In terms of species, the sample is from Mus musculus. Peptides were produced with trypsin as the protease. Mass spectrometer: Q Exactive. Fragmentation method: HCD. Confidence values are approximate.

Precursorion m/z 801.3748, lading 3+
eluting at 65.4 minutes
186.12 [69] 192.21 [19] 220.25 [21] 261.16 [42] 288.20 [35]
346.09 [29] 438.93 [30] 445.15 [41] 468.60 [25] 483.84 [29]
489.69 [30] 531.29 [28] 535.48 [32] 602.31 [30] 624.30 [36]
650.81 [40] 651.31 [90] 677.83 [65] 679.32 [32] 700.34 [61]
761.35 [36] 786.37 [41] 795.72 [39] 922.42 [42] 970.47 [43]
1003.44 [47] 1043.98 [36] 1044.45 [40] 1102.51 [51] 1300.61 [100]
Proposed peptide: [Carbamidomethyl]-KMEIVDDDVPSFHAHGYQEK [less likely]
Labelled peaks:
186.12 [69](b1) 192.21 [19](?) 220.25 [21](?) 261.16 [42](?) 288.20 [35](?)
346.09 [29](internal DDD) 438.93 [30](?) 445.15 [41](internal VDDD) 468.60 [25](?) 483.84 [29](?)
489.69 [30](?) 531.29 [28](?) 535.48 [32](?) 602.31 [30](?) 624.30 [36](y5)
650.81 [40](y11²⁺) 651.31 [90](?) 677.83 [65](?) 679.32 [32](?) 700.34 [61](y12²⁺)
761.35 [36](y6) 786.37 [41](?) 795.72 [39](?) 922.42 [42](y16²⁺) 970.47 [43](?)
1003.44 [47](b8) 1043.98 [36](?) 1044.45 [40](?) 1102.51 [51](b9) 1300.61 [100](y11)